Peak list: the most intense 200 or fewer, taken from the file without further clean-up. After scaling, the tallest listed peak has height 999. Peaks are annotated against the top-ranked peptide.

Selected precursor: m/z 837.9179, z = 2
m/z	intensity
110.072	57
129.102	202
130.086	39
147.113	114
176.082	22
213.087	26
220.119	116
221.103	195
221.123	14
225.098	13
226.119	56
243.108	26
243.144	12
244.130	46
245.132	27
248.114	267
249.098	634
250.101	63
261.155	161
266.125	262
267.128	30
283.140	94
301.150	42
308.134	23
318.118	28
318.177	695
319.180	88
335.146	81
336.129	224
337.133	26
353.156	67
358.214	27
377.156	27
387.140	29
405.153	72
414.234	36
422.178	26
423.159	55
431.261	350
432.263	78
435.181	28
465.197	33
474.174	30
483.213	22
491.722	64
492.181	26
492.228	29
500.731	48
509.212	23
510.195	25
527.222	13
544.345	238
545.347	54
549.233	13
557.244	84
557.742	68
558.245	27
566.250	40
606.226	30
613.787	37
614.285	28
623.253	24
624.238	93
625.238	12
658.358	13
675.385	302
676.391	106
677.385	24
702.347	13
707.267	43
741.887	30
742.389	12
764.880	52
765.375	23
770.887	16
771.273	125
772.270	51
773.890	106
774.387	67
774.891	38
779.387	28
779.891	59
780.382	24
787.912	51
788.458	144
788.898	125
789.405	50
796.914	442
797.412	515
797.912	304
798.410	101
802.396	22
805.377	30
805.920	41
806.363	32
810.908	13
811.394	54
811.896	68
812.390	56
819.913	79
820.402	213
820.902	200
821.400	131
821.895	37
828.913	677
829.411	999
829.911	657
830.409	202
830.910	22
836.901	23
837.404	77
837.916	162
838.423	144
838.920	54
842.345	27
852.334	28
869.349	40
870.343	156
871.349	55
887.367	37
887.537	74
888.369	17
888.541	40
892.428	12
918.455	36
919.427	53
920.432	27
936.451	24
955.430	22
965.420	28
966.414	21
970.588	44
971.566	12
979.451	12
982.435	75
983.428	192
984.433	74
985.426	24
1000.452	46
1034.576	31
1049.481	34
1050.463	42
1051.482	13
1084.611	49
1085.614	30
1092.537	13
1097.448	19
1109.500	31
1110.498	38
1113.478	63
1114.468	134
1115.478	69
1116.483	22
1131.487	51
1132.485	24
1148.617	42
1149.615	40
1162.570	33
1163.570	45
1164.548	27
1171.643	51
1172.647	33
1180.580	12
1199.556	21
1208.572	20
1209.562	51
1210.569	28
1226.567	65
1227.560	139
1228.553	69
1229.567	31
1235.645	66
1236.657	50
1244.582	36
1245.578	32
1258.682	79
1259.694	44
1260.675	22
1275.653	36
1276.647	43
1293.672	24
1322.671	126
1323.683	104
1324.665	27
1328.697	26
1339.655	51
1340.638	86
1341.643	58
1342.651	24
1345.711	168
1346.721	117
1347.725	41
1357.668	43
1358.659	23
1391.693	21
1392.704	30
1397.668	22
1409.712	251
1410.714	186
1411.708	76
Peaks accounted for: 147.113 [y1] | 261.155 [y2] | 318.177 [y3] | 431.261 [y4] | 544.345 [y5] | 675.385 [y6] | 887.537 [y8] | 1034.576 [y9] | 1148.617 [y10] | 1235.645 [y11] | 1322.671 [y12] | 1409.712 [y13] | 773.890 [y14++] | 266.125 [b2] | 353.156 [b3] | 527.222 [b5] | 887.367 [b8] | 1000.452 [b9] | 500.731 [b9++] | 1131.487 [b10] | 566.250 [b10++] | 1244.582 [b11] | 1357.668 [b12] | 129.102 [y1-H2O] | 130.086 [y1-NH3] | 243.144 [y2-H2O] | 244.130 [y2-NH3] | 301.150 [y3-NH3] | 414.234 [y4-NH3] | 658.358 [y6-NH3] | 1084.611 [y10-CH4SO] | 1171.643 [y11-CH4SO] | 1258.682 [y12-CH4SO] | 1345.711 [y13-CH4SO] | 1391.693 [y13-H2O] | 741.887 [y14-CH4SO++] | 248.114 [b2-H2O] | 249.098 [b2-NH3] | 335.146 [b3-H2O] | 336.129 [b3-NH3] | 422.178 [b4-H2O] | 423.159 [b4-NH3] | 509.212 [b5-H2O] | 510.195 [b5-NH3] | 623.253 [b6-H2O] | 624.238 [b6-NH3] | 771.273 [b7-NH3] | 869.349 [b8-H2O] | 870.343 [b8-NH3] | 435.181 [b8-H2O++] | 936.451 [b9-CH4SO] | 982.435 [b9-H2O] | 983.428 [b9-NH3] | 491.722 [b9-H2O++] | 1113.478 [b10-H2O] | 1114.468 [b10-NH3] | 557.244 [b10-H2O++] | 1180.580 [b11-CH4SO] | 1226.567 [b11-H2O] | 613.787 [b11-H2O++] | 1339.655 [b12-H2O] | 1340.638 [b12-NH3] | 805.920 [p-CH4SO++] | 828.913 [p-H2O++] | 829.411 [p-NH3++] | 837.916 [p++] | 225.098 [internal-HS] | 245.132 [internal-IM] | 358.214 [internal-IML] | 110.072 [imm. H] | 250.101 [b2-NH3 iso1] | 267.128 [b2 iso1] | 319.180 [y3 iso1] | 337.133 [b3-NH3 iso1] | 432.263 [y4 iso1] | 492.228 [b9-H2O++ iso1] | 545.347 [y5 iso1] | 557.742 [b10-H2O++ iso1] | 558.245 [b10-H2O++ iso2] | 614.285 [b11-H2O++ iso1] | 625.238 [b6-NH3 iso1] | 676.391 [y6 iso1] | 742.389 [y14-CH4SO++ iso1] | 772.270 [b7-NH3 iso1] | 774.387 [y14++ iso1] | 774.891 [y14++ iso2] | 829.911 [p-NH3++ iso1] | 830.409 [p-NH3++ iso2] | 830.910 [p-NH3++ iso3] | 838.423 [p++ iso1] | 838.920 [p++ iso2] | 871.349 [b8-NH3 iso1] | 888.369 [b8 iso1] | 888.541 [y8 iso1] | 984.433 [b9-NH3 iso1] | 1085.614 [y10-CH4SO iso1] | 1115.478 [b10-NH3 iso1] | 1116.483 [b10-NH3 iso2] | 1132.485 [b10 iso1] | 1149.615 [y10 iso1] | 1172.647 [y11-CH4SO iso1] | 1236.657 [y11 iso1] | 1245.578 [b11 iso1] | 1259.694 [y12-CH4SO iso1] | 1323.683 [y12 iso1] | 1341.643 [b12-NH3 iso1] | 1342.651 [b12-NH3 iso2] | 1346.721 [y13-CH4SO iso1] | 1347.725 [y13-CH4SO iso2] | 1392.704 [y13-H2O iso1] | 1410.714 [y13 iso1] | 1411.708 [y13 iso2]
ID: QHSSSNM[+15.9949]VIMLIGNK
Confidence: 0.99
Modifications: oxidation on M7
Formula: C69H119N21O23S2
Monoisotopic mass: 1673.8229 Da
Precursor mass error: -1.0 ppm
From protein: Ras-related protein Rab-2B (RAB2B, Q8WUD1)
Organism: Homo sapiens
Stretches of unproven order: none

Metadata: The biological material was derived from Homo sapiens. Proteolytic enzyme: trypsin. The method of fragmentation was HCD.